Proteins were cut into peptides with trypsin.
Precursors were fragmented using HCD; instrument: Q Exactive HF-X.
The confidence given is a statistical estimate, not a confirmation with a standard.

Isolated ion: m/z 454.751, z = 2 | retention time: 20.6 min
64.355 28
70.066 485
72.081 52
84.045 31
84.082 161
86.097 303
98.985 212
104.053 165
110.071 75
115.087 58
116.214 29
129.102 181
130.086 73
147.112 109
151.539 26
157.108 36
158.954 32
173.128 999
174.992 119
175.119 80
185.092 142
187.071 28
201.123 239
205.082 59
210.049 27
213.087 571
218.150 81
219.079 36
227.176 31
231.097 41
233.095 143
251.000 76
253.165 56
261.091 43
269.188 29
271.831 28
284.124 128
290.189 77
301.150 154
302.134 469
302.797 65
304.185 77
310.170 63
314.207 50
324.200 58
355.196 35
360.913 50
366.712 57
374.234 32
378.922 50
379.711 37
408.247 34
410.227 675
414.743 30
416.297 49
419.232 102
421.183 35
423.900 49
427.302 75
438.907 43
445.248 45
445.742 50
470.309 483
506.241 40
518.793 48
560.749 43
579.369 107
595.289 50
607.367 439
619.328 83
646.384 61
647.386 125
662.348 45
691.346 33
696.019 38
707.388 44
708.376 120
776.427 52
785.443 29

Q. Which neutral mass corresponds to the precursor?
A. The expression (m/z − 1.00728) × 2 evaluates to 907.487 Da.

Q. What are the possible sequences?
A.
- SLLRHPDA (near certain, 98%)

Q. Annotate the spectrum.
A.
  70.066 imm(P)
  86.097 imm(L/I)
  110.071 imm(H)
  173.128 a2
  185.092 internal PD-CO
  187.071 y2-H2O
  201.123 b2
  205.082 y2
  213.087 internal PD
  227.176 internal LL
  284.124 y3-H2O
  302.134 y3
  304.185 b5 2+
  314.207 b3
  410.227 b7 2+
  421.183 y4-H2O
  445.742 p-H2O 2+
  470.309 b4
  579.369 a5
  595.289 y5
  607.367 b5
  691.346 y6-NH3
  708.376 y6

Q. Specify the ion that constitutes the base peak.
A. m/z 173.128: a2, the first 2 residues (SL), charge 1+, minus CO.

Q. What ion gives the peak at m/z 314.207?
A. Identity of m/z 314.207: b3 - the first 3 residues (SLL), charge 1+.

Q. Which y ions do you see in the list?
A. y2, y3, y5 and y6.